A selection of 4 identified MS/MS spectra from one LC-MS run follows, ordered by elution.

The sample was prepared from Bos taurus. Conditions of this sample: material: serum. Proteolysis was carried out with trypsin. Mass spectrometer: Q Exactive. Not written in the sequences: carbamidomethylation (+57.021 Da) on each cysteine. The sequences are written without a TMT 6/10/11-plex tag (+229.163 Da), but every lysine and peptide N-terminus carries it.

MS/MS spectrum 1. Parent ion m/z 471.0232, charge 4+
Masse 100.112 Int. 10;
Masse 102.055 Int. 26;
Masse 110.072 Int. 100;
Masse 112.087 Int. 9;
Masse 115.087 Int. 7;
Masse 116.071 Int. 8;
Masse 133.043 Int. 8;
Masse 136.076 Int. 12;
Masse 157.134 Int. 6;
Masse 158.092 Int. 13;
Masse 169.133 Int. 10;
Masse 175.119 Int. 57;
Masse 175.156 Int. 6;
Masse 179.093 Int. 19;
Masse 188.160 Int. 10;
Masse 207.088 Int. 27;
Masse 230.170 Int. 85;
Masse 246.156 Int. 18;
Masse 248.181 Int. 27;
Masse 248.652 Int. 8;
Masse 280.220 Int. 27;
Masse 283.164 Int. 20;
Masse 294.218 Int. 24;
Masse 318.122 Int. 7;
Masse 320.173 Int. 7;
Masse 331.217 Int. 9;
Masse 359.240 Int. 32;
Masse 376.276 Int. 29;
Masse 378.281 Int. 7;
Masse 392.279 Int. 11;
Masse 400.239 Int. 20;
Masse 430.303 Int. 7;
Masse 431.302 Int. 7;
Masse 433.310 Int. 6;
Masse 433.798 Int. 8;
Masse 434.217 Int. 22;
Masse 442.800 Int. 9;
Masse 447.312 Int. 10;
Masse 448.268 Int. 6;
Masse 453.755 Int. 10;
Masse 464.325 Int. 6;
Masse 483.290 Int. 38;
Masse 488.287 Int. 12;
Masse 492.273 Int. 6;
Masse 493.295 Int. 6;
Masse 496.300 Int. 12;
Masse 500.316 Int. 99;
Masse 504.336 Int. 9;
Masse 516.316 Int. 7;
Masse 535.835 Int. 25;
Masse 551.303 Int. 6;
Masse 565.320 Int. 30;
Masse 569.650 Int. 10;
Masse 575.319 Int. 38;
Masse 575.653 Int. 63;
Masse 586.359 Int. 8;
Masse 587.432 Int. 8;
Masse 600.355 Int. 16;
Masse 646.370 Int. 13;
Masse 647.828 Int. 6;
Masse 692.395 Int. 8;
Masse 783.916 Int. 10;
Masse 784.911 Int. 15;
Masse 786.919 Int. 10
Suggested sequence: KICDKDVCR 90%
Intensity explained: 26%; Bond coverage: 5 of 8
Interpreted peaks:
Masse 100.112 Int. 10 [n/a];
Masse 102.055 Int. 26 [n/a];
Masse 110.072 Int. 100 [n/a];
Masse 112.087 Int. 9 [imm R-NH3];
Masse 115.087 Int. 7 [n/a];
Masse 116.071 Int. 8 [n/a];
Masse 133.043 Int. 8 [imm C(cam)];
Masse 136.076 Int. 12 [n/a];
Masse 157.134 Int. 6 [n/a];
Masse 158.092 Int. 13 [y_1-NH3];
Masse 169.133 Int. 10 [n/a];
Masse 175.119 Int. 57 [y_1];
Masse 175.156 Int. 6 [n/a];
Masse 179.093 Int. 19 [n/a];
Masse 188.160 Int. 10 [n/a];
Masse 207.088 Int. 27 [n/a];
Masse 230.170 Int. 85 [cleaved tag];
Masse 246.156 Int. 18 [n/a];
Masse 248.181 Int. 27 [n/a];
Masse 248.652 Int. 8 [n/a];
Masse 280.220 Int. 27 [n/a];
Masse 283.164 Int. 20 [n/a];
Masse 294.218 Int. 24 [b_1²⁺];
Masse 318.122 Int. 7 [y_2-NH3];
Masse 320.173 Int. 7 [n/a];
Masse 331.217 Int. 9 [n/a];
Masse 359.240 Int. 32 [n/a];
Masse 376.276 Int. 29 [n/a];
Masse 378.281 Int. 7 [n/a];
Masse 392.279 Int. 11 [n/a];
Masse 400.239 Int. 20 [n/a];
Masse 430.303 Int. 7 [n/a];
Masse 431.302 Int. 7 [n/a];
Masse 433.310 Int. 6 [n/a];
Masse 433.798 Int. 8 [n/a];
Masse 434.217 Int. 22 [y_3];
Masse 442.800 Int. 9 [n/a];
Masse 447.312 Int. 10 [n/a];
Masse 448.268 Int. 6 [n/a];
Masse 453.755 Int. 10 [y_5²⁺];
Masse 464.325 Int. 6 [n/a];
Masse 483.290 Int. 38 [b_6³⁺];
Masse 488.287 Int. 12 [b_4²⁺];
Masse 492.273 Int. 6 [n/a];
Masse 493.295 Int. 6 [n/a];
Masse 496.300 Int. 12 [n/a];
Masse 500.316 Int. 99 [n/a];
Masse 504.336 Int. 9 [n/a];
Masse 516.316 Int. 7 [b_7³⁺];
Masse 535.835 Int. 25 [n/a];
Masse 551.303 Int. 6 [n/a];
Masse 565.320 Int. 30 [n/a];
Masse 569.650 Int. 10 [b_8³⁺];
Masse 575.319 Int. 38 [n/a];
Masse 575.653 Int. 63 [n/a];
Masse 586.359 Int. 8 [n/a];
Masse 587.432 Int. 8 [b_1];
Masse 600.355 Int. 16 [n/a];
Masse 646.370 Int. 13 [n/a];
Masse 647.828 Int. 6 [y_8²⁺];
Masse 692.395 Int. 8 [n/a];
Masse 783.916 Int. 10 [n/a];
Masse 784.911 Int. 15 [n/a];
Masse 786.919 Int. 10 [n/a]

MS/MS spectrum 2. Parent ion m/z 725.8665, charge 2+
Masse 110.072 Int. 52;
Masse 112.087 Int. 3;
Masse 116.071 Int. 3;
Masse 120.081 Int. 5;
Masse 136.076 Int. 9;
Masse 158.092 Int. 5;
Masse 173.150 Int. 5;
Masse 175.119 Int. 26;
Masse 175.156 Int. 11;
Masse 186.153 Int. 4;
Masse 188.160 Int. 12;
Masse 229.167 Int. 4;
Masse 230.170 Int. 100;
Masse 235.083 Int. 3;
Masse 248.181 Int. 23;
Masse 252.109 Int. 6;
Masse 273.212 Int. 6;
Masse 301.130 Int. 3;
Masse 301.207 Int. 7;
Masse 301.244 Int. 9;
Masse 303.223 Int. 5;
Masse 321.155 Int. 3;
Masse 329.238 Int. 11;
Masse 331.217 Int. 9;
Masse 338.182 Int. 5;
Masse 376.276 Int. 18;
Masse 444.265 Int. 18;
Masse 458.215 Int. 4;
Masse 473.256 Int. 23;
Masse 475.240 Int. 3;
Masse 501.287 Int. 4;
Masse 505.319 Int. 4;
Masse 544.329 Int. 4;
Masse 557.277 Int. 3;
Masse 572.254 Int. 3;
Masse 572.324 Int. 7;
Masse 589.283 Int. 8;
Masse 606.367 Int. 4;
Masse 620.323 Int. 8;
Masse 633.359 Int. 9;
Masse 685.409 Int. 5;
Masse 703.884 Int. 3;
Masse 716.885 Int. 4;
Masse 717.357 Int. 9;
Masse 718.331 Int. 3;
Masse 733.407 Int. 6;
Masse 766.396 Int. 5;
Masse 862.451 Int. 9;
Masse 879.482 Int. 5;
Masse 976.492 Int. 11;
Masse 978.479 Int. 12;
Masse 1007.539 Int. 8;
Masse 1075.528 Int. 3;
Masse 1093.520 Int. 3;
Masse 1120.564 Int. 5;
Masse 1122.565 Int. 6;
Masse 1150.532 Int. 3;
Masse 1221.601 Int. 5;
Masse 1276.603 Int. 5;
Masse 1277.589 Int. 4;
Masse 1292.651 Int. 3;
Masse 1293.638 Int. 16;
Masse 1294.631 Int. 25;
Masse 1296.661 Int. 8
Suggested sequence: AGDFLENHYR 99%
Intensity explained: 54%; Bond coverage: 8 of 9
Interpreted peaks:
Masse 110.072 Int. 52 [imm H];
Masse 112.087 Int. 3 [imm R-NH3];
Masse 116.071 Int. 3 [n/a];
Masse 120.081 Int. 5 [imm F];
Masse 136.076 Int. 9 [imm Y];
Masse 158.092 Int. 5 [y_1-NH3];
Masse 173.150 Int. 5 [n/a];
Masse 175.119 Int. 26 [y_1];
Masse 175.156 Int. 11 [n/a];
Masse 186.153 Int. 4 [n/a];
Masse 188.160 Int. 12 [n/a];
Masse 229.167 Int. 4 [n/a];
Masse 230.170 Int. 100 [cleaved tag];
Masse 235.083 Int. 3 [n/a];
Masse 248.181 Int. 23 [n/a];
Masse 252.109 Int. 6 [n/a];
Masse 273.212 Int. 6 [a_1];
Masse 301.130 Int. 3 [n/a];
Masse 301.207 Int. 7 [b_1];
Masse 301.244 Int. 9 [n/a];
Masse 303.223 Int. 5 [n/a];
Masse 321.155 Int. 3 [y_2-NH3];
Masse 329.238 Int. 11 [n/a];
Masse 331.217 Int. 9 [n/a];
Masse 338.182 Int. 5 [y_2];
Masse 376.276 Int. 18 [n/a];
Masse 444.265 Int. 18 [n/a];
Masse 458.215 Int. 4 [y_3-NH3];
Masse 473.256 Int. 23 [b_3];
Masse 475.240 Int. 3 [y_3];
Masse 501.287 Int. 4 [n/a];
Masse 505.319 Int. 4 [n/a];
Masse 544.329 Int. 4 [n/a];
Masse 557.277 Int. 3 [b_8²⁺];
Masse 572.254 Int. 3 [y_4-NH3];
Masse 572.324 Int. 7 [n/a];
Masse 589.283 Int. 8 [y_4];
Masse 606.367 Int. 4 [n/a];
Masse 620.323 Int. 8 [b_4];
Masse 633.359 Int. 9 [n/a];
Masse 685.409 Int. 5 [n/a];
Masse 703.884 Int. 3 [n/a];
Masse 716.885 Int. 4 [n/a];
Masse 717.357 Int. 9 [parent-NH3²⁺];
Masse 718.331 Int. 3 [y_5];
Masse 733.407 Int. 6 [b_5];
Masse 766.396 Int. 5 [n/a];
Masse 862.451 Int. 9 [b_6];
Masse 879.482 Int. 5 [n/a];
Masse 976.492 Int. 11 [b_7];
Masse 978.479 Int. 12 [y_7];
Masse 1007.539 Int. 8 [n/a];
Masse 1075.528 Int. 3 [n/a];
Masse 1093.520 Int. 3 [n/a];
Masse 1120.564 Int. 5 [n/a];
Masse 1122.565 Int. 6 [n/a];
Masse 1150.532 Int. 3 [y_9];
Masse 1221.601 Int. 5 [n/a];
Masse 1276.603 Int. 5 [b_9];
Masse 1277.589 Int. 4 [n/a];
Masse 1292.651 Int. 3 [n/a];
Masse 1293.638 Int. 16 [n/a];
Masse 1294.631 Int. 25 [n/a];
Masse 1296.661 Int. 8 [n/a]
Apparently also in the isolation window: VDGALCTEK [z=2] - y_1 376.276, b_2 444.265, b_3 501.287, y_2 505.319, b_4 572.324, y_3 606.367, b_5 685.409, y_4 766.396, y_5 879.482, y_7 1007.539, b_8 1075.528, y_8 1122.565

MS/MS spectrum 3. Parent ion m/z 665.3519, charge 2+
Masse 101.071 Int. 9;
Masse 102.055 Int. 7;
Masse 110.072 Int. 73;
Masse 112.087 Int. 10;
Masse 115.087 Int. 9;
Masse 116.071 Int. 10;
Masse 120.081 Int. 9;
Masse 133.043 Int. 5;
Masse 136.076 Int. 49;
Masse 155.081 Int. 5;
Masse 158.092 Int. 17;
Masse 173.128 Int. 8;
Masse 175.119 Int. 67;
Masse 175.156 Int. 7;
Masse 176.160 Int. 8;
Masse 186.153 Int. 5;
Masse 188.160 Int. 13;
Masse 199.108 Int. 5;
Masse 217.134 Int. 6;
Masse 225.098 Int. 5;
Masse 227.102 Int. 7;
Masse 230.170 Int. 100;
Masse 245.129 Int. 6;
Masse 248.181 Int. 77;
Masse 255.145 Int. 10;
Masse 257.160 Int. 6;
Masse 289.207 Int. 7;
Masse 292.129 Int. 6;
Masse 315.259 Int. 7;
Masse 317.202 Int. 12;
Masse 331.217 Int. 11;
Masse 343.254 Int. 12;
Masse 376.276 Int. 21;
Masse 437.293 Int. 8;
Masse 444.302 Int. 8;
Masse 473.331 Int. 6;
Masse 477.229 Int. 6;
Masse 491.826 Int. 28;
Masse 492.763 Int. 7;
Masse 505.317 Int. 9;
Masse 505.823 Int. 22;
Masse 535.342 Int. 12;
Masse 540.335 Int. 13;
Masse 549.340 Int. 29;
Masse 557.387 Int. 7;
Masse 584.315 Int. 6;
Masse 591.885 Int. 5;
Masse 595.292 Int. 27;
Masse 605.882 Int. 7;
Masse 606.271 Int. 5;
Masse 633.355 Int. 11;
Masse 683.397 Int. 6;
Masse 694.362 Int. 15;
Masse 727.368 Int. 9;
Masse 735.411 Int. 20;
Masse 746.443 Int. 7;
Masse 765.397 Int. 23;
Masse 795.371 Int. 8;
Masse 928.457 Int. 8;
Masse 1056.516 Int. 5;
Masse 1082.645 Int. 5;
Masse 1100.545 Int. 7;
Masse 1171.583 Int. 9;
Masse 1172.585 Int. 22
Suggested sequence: SYDVAYQVR 99%
Intensity explained: 39%; Bond coverage: 7 of 8
Interpreted peaks:
Masse 101.071 Int. 9 [imm Q];
Masse 102.055 Int. 7 [n/a];
Masse 110.072 Int. 73 [n/a];
Masse 112.087 Int. 10 [imm R-NH3];
Masse 115.087 Int. 9 [n/a];
Masse 116.071 Int. 10 [n/a];
Masse 120.081 Int. 9 [n/a];
Masse 133.043 Int. 5 [n/a];
Masse 136.076 Int. 49 [imm Y];
Masse 155.081 Int. 5 [n/a];
Masse 158.092 Int. 17 [y_1-NH3];
Masse 173.128 Int. 8 [n/a];
Masse 175.119 Int. 67 [y_1];
Masse 175.156 Int. 7 [n/a];
Masse 176.160 Int. 8 [n/a];
Masse 186.153 Int. 5 [n/a];
Masse 188.160 Int. 13 [n/a];
Masse 199.108 Int. 5 [n/a];
Masse 217.134 Int. 6 [n/a];
Masse 225.098 Int. 5 [n/a];
Masse 227.102 Int. 7 [n/a];
Masse 230.170 Int. 100 [cleaved tag];
Masse 245.129 Int. 6 [n/a];
Masse 248.181 Int. 77 [n/a];
Masse 255.145 Int. 10 [n/a];
Masse 257.160 Int. 6 [y_2-NH3];
Masse 289.207 Int. 7 [a_1];
Masse 292.129 Int. 6 [n/a];
Masse 315.259 Int. 7 [n/a];
Masse 317.202 Int. 12 [b_1];
Masse 331.217 Int. 11 [n/a];
Masse 343.254 Int. 12 [n/a];
Masse 376.276 Int. 21 [n/a];
Masse 437.293 Int. 8 [n/a];
Masse 444.302 Int. 8 [n/a];
Masse 473.331 Int. 6 [n/a];
Masse 477.229 Int. 6 [n/a];
Masse 491.826 Int. 28 [n/a];
Masse 492.763 Int. 7 [n/a];
Masse 505.317 Int. 9 [n/a];
Masse 505.823 Int. 22 [n/a];
Masse 535.342 Int. 12 [n/a];
Masse 540.335 Int. 13 [n/a];
Masse 549.340 Int. 29 [n/a];
Masse 557.387 Int. 7 [n/a];
Masse 584.315 Int. 6 [n/a];
Masse 591.885 Int. 5 [n/a];
Masse 595.292 Int. 27 [b_3];
Masse 605.882 Int. 7 [n/a];
Masse 606.271 Int. 5 [n/a];
Masse 633.355 Int. 11 [n/a];
Masse 683.397 Int. 6 [n/a];
Masse 694.362 Int. 15 [b_4];
Masse 727.368 Int. 9 [n/a];
Masse 735.411 Int. 20 [y_6];
Masse 746.443 Int. 7 [n/a];
Masse 765.397 Int. 23 [b_5];
Masse 795.371 Int. 8 [n/a];
Masse 928.457 Int. 8 [b_6];
Masse 1056.516 Int. 5 [b_7];
Masse 1082.645 Int. 5 [n/a];
Masse 1100.545 Int. 7 [n/a];
Masse 1171.583 Int. 9 [n/a];
Masse 1172.585 Int. 22 [n/a]

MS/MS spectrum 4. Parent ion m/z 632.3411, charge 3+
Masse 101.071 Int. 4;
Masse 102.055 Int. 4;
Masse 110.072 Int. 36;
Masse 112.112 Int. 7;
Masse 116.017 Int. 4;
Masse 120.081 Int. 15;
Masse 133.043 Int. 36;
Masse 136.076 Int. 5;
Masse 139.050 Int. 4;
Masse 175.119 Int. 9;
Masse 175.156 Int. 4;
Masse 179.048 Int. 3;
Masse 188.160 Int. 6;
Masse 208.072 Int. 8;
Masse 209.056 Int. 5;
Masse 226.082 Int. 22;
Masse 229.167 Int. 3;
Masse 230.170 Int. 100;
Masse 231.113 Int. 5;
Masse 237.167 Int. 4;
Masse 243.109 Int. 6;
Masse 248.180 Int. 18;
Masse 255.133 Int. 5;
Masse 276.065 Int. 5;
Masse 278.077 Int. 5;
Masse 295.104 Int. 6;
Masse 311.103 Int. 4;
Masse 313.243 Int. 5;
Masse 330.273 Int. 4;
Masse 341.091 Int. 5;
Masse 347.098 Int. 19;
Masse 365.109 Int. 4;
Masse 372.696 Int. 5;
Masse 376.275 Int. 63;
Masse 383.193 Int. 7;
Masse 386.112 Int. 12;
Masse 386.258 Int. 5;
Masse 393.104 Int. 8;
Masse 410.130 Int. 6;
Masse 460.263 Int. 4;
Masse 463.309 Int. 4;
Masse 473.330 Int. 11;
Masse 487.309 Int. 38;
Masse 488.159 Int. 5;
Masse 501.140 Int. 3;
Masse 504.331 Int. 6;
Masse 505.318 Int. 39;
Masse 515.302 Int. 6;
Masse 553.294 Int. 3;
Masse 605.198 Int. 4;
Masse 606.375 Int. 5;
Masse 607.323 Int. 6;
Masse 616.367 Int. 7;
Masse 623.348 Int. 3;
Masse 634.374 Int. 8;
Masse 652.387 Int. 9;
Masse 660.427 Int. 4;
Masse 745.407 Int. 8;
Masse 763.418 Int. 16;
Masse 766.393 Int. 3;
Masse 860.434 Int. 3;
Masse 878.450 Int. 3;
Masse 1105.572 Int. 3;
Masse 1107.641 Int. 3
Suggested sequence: TEFHEQSFGVQK 98%
Intensity explained: 42%; Bond coverage: 6 of 11
Interpreted peaks:
Masse 101.071 Int. 4 [imm Q];
Masse 102.055 Int. 4 [imm E];
Masse 110.072 Int. 36 [imm H];
Masse 112.112 Int. 7 [n/a];
Masse 116.017 Int. 4 [n/a];
Masse 120.081 Int. 15 [imm F];
Masse 133.043 Int. 36 [n/a];
Masse 136.076 Int. 5 [n/a];
Masse 139.050 Int. 4 [n/a];
Masse 175.119 Int. 9 [n/a];
Masse 175.156 Int. 4 [n/a];
Masse 179.048 Int. 3 [n/a];
Masse 188.160 Int. 6 [n/a];
Masse 208.072 Int. 8 [n/a];
Masse 209.056 Int. 5 [n/a];
Masse 226.082 Int. 22 [n/a];
Masse 229.167 Int. 3 [n/a];
Masse 230.170 Int. 100 [cleaved tag];
Masse 231.113 Int. 5 [n/a];
Masse 237.167 Int. 4 [n/a];
Masse 243.109 Int. 6 [n/a];
Masse 248.180 Int. 18 [n/a];
Masse 255.133 Int. 5 [n/a];
Masse 276.065 Int. 5 [n/a];
Masse 278.077 Int. 5 [n/a];
Masse 295.104 Int. 6 [n/a];
Masse 311.103 Int. 4 [n/a];
Masse 313.243 Int. 5 [n/a];
Masse 330.273 Int. 4 [n/a];
Masse 341.091 Int. 5 [n/a];
Masse 347.098 Int. 19 [n/a];
Masse 365.109 Int. 4 [n/a];
Masse 372.696 Int. 5 [b_4²⁺];
Masse 376.275 Int. 63 [y_1];
Masse 383.193 Int. 7 [n/a];
Masse 386.112 Int. 12 [n/a];
Masse 386.258 Int. 5 [n/a];
Masse 393.104 Int. 8 [n/a];
Masse 410.130 Int. 6 [n/a];
Masse 460.263 Int. 4 [b_2];
Masse 463.309 Int. 4 [n/a];
Masse 473.330 Int. 11 [n/a];
Masse 487.309 Int. 38 [y_2-NH3];
Masse 488.159 Int. 5 [n/a];
Masse 501.140 Int. 3 [n/a];
Masse 504.331 Int. 6 [y_2];
Masse 505.318 Int. 39 [n/a];
Masse 515.302 Int. 6 [n/a];
Masse 553.294 Int. 3 [n/a];
Masse 605.198 Int. 4 [n/a];
Masse 606.375 Int. 5 [n/a];
Masse 607.323 Int. 6 [b_3];
Masse 616.367 Int. 7 [n/a];
Masse 623.348 Int. 3 [n/a];
Masse 634.374 Int. 8 [n/a];
Masse 652.387 Int. 9 [n/a];
Masse 660.427 Int. 4 [y_4];
Masse 745.407 Int. 8 [n/a];
Masse 763.418 Int. 16 [n/a];
Masse 766.393 Int. 3 [n/a];
Masse 860.434 Int. 3 [n/a];
Masse 878.450 Int. 3 [n/a];
Masse 1105.572 Int. 3 [n/a];
Masse 1107.641 Int. 3 [n/a]